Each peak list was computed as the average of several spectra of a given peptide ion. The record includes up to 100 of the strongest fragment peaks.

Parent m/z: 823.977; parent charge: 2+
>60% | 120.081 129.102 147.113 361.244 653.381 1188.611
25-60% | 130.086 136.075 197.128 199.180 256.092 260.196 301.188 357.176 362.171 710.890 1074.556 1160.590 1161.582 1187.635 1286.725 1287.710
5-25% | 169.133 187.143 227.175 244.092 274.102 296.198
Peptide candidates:
1) LIDGRESVGFLVTIK: 0.99
Calculated monoisotopic mass: 1645.9403 Da
Intensity explained: 63%
Protein match: Dihydrolipoyllysine-residue succinyltransferase component of 2-oxoglutarate dehydrogenase complex (sucB, P0AFG6)
Protein's organism: Escherichia coli
Residues the ladder does not order: G4-F10
Fragment assignments:
120.081,imm(F)
129.102,y1-H2O
130.086,y1-NH3
147.113,y1
199.180,a2
227.175,b2
260.196,y2
361.244,y3
653.381,y12^2+
710.890,y13^2+
1074.556,b10
1187.635,b11
1286.725,b12
1287.710,b12 isotope

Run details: organism=Escherichia coli. For these spectra the fragmentation method was HCD.